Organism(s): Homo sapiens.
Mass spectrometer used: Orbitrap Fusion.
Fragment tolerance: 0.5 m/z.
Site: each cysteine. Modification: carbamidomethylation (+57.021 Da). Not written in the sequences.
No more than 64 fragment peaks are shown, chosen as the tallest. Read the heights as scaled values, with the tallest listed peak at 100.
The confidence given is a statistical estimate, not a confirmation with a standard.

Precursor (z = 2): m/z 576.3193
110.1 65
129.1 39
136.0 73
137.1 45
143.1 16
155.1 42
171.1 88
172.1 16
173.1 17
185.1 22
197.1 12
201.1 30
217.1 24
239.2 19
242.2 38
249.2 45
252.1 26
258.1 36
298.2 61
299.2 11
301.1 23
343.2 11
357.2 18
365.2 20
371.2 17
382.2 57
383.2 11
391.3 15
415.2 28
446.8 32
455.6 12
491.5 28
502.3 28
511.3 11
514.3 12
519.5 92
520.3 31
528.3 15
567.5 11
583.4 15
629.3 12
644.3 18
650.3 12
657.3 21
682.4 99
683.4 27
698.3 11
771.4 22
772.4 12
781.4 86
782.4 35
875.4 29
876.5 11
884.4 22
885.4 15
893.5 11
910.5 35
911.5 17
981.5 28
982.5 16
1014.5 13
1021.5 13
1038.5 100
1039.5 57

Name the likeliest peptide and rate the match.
{"IGAEVYHNLK[Label:13C(6)15N(2)]": "confident, 99%"}

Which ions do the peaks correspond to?
155.1  y1
382.2  y3
519.5  y4
682.4  y5
781.4  y6
391.3  y6++
910.5  y7
981.5  y8
491.5  y8++
1038.5  y9
171.1  b2
242.2  b3
371.2  b4
884.4  b8
365.2  y3-NH3
502.3  y4-NH3
1021.5  y9-NH3
143.1  a2
343.2  a4
567.5  parent-H2O++
110.1  immonium H
136.0  immonium Y
383.2  y3 iso1
520.3  y4 iso1
683.4  y5 iso1
782.4  y6 iso1
885.4  b8 iso1
911.5  y7 iso1
982.5  y8 iso1
1039.5  y9 iso1